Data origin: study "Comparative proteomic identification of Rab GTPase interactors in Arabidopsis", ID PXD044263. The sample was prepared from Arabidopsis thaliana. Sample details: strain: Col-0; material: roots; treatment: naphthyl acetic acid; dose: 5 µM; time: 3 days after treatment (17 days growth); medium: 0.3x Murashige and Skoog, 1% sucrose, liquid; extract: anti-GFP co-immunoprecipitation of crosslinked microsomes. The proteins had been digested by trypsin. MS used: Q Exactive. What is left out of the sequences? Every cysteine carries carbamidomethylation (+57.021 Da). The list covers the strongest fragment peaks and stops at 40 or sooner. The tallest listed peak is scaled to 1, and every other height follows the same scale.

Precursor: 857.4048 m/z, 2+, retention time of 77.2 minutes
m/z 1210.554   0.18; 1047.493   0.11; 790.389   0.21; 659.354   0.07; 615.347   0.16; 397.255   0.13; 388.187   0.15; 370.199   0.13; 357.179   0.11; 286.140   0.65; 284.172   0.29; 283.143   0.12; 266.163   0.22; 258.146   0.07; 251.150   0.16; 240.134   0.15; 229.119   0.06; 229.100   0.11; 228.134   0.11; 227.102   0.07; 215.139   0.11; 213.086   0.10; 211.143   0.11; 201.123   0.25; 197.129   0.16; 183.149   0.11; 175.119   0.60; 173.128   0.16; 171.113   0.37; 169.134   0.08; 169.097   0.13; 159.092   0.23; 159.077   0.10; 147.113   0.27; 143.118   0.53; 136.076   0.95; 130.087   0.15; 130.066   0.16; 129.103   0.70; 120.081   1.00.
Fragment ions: 147.113 = y1 +K; 284.172 = y2 +H; 397.255 = y3 +L; 659.354 = y5 +FD; 790.389 = y6 +M; 1047.493 = y8 +EQ; 1210.554 = y9 +Y; 171.113 = b2 +GL; 286.140 = b3 +D; 357.179 = b4 +A; 129.103 = y1-18; 130.087 = y1-17; 266.163 = y2-18; 143.118 = a2; 258.146 = a3; 201.123 = internal LD-28; 229.119 = internal LD; 251.150 = internal LH; 120.081 = imm. F; 136.076 = imm. Y
Rank 1: GLDAFYEQMFDLHK
Match confidence: high
PTMs: none | Chemical formula: C79H112N18O23S | Calculated monoisotopic mass: 1712.7868 Da | Precursor error: +4.8 ppm | Share of listed intensity explained: 68% | Cleavages seen: 10 of 13 | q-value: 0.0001